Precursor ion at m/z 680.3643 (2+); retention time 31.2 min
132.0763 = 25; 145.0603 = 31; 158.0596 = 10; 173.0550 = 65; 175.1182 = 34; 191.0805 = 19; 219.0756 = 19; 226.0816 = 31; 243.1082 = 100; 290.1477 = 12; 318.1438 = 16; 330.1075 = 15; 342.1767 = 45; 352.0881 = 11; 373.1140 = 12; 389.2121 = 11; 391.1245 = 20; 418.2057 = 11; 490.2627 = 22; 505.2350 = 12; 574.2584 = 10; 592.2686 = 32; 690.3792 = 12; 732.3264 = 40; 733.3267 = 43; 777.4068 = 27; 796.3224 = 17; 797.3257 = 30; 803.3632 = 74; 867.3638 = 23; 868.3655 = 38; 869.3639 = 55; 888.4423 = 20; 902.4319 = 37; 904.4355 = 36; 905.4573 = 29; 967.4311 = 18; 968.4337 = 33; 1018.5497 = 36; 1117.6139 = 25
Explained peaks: y3 +NQK at 389.21, y4 +T at 490.26, y6 +TV at 690.38, y7 +S at 777.41, y8 +Q at 905.46, y9 +L at 1018.55, y10 +V at 1117.61, b2 +NQ at 243.11, b3 +V at 342.18, y8-NH3 at 888.44, b2-NH3 at 226.08
ID: NQVLQSTVTNQK
Match probability: 99%
Other candidates: none
Monoisotopic mass: 1358.7154 Da
Error: -1.0 ppm
Explained intensity: 31%
Precursor neutral mass: 1358.714 Da
Order taken from the database: N1-Q2, T7-V8, N10-K12

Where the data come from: The sample was taken from Arabidopsis thaliana. Conditions of this sample: genotype: PRR9:PRR9-GFP transgenic; material: seedlings; treatment: blue light 40 µmol m-2 s-1; time: 5 h blue light from ZT0 (ZT5); medium: MS medium with 3% sucrose; extract: GFP-Trap immunoprecipitation of PRR9-GFP, on-bead trypsin digest. Cleaved with trypsin. The measurements used Orbitrap Fusion Lumos as the mass spectrometer and HCD for fragmentation.